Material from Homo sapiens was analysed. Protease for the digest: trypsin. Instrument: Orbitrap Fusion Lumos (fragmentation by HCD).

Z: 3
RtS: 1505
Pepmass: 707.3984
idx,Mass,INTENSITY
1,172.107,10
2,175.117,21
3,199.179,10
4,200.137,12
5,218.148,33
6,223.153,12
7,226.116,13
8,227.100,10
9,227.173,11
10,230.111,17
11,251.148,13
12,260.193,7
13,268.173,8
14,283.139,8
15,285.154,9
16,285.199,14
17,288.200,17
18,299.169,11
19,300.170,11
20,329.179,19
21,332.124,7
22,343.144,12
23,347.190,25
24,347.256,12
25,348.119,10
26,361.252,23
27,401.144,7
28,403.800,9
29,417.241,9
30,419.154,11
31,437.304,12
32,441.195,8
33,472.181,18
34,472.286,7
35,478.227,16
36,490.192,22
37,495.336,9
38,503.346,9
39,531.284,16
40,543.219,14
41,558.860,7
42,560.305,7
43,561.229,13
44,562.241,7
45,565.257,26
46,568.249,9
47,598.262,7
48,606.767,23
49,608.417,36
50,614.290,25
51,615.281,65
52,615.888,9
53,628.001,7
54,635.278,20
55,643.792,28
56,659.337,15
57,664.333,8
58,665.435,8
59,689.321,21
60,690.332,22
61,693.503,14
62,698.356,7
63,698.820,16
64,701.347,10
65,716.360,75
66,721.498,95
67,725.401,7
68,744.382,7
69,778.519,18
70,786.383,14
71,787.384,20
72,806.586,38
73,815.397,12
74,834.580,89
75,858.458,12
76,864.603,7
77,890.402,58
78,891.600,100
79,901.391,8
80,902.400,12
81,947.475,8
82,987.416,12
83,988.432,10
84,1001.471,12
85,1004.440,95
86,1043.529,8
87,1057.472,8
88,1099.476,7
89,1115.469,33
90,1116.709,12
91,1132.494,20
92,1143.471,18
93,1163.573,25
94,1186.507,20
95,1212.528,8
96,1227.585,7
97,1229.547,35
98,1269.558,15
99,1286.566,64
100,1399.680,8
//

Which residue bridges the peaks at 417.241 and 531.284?
With a residue mass of 114.043, asparagine (N) matches the gap of 114.043.

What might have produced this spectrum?
KRPIILIGPQNC[+71.0371]GQNELR 0.90

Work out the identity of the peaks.
y_1 at 175.117, internal-II-CO at 199.179, internal-PQ at 226.116, internal-II at 227.173, b_2-NH3 at 268.173, internal-GPQ at 283.139, b_2 at 285.199, y_2 at 288.200, b_6++ at 361.252, y_3 at 417.241, b_8-H2O++ at 437.304, b_4 at 495.336, y_4 at 531.284, b_10++ at 558.860, y_10-NH3++ at 606.767, b_5 at 608.417, y_10++ at 615.281, b_11++ at 615.888, y_11-NH3++ at 635.278, y_11++ at 643.792, y_5 at 659.337, a_6 at 693.503, y_6-H2O at 698.356, y_6 at 716.360, b_6 at 721.498, a_7 at 806.586, b_7 at 834.580, y_7 at 890.402, b_8 at 891.600, y_8-NH3 at 987.416, y_8 at 1004.440, y_9-NH3 at 1115.469, b_10 at 1116.709, y_9 at 1132.494, y_10-NH3 at 1212.528, y_10 at 1229.547, y_11-NH3 at 1269.558, y_11 at 1286.566

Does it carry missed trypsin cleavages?
Cleavage was missed after K1, for a total of 1.

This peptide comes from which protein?
Protein PALS1 (PALS1, Q8N3R9), residues 479 to 496.

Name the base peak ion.
m/z 891.600 represents b_8, namely the first 8 residues (KRPIILIG), charge 1+.

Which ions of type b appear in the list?
b2, b4, b5, b6, b7, b8, b10 and b11.